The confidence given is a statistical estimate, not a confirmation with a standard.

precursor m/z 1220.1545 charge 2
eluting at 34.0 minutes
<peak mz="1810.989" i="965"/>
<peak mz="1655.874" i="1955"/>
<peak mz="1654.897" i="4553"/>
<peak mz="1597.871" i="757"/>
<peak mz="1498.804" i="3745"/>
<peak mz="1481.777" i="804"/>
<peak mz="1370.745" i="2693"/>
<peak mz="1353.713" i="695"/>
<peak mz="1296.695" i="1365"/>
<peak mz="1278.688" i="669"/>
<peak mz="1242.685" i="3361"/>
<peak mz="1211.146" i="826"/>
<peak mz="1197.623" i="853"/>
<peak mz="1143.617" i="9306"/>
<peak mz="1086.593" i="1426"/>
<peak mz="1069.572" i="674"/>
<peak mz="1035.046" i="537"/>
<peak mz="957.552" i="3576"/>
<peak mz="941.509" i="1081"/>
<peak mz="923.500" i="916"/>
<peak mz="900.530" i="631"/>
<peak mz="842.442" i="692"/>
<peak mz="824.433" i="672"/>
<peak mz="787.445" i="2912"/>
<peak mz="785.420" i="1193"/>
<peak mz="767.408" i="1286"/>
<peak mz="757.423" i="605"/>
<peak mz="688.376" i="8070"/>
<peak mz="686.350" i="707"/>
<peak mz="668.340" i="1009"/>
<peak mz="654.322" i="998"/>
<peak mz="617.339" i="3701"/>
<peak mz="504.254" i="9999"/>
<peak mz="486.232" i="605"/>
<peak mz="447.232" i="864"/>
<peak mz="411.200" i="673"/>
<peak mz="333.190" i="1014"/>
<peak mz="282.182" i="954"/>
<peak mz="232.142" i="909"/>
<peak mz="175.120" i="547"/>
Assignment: ISVAGGGSGVGVQQVGEGLVAIGNTGR [very strong]
Molecular formula: C102H175N33O36 | Monoisotopic mass: 2438.2877 Da | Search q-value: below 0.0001 | From protein: Phosphate-binding protein (DVU_2667, Q728D6) | Organism: Nitratidesulfovibrio vulgaris
Peak labels:
  175.120 y1
  232.142 y2
  333.190 y3
  447.232 y4
  504.254 y5
  617.339 y6
  688.376 y7
  787.445 y8
  900.530 y9
  957.552 y10
  1086.593 y11
  1143.617 y12
  1242.685 y13
  1370.745 y14
  1498.804 y15
  1597.871 y16
  1654.897 y17
  1810.989 y19
  1035.046 y23^2
  686.350 b9
  785.420 b10
  842.442 b11
  941.509 b12
  1069.572 b13
  1197.623 b14
  1296.695 b15
  1353.713 b16
  1481.777 y15-NH3
  282.182 b3-H2O
  668.340 b9-H2O
  767.408 b10-H2O
  824.433 b11-H2O
  923.500 b12-H2O
  1278.688 b15-H2O
  757.423 a10
  1211.146 precursor-H2O^2

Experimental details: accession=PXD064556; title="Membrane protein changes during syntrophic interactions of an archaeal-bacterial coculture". Species listed for the study: Nitratidesulfovibrio vulgaris str. Hildenborough and Methanococcus maripaludis S2. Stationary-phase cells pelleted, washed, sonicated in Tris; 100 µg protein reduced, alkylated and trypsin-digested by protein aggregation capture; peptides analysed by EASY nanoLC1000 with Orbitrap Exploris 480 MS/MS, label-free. Sample conditions: material: whole cells; medium: CCMA medium, anaerobic, 37 °C; time: stationary phase. The digestion used trypsin. Fragment spectra were generated by HCD and measured on Orbitrap Exploris 480.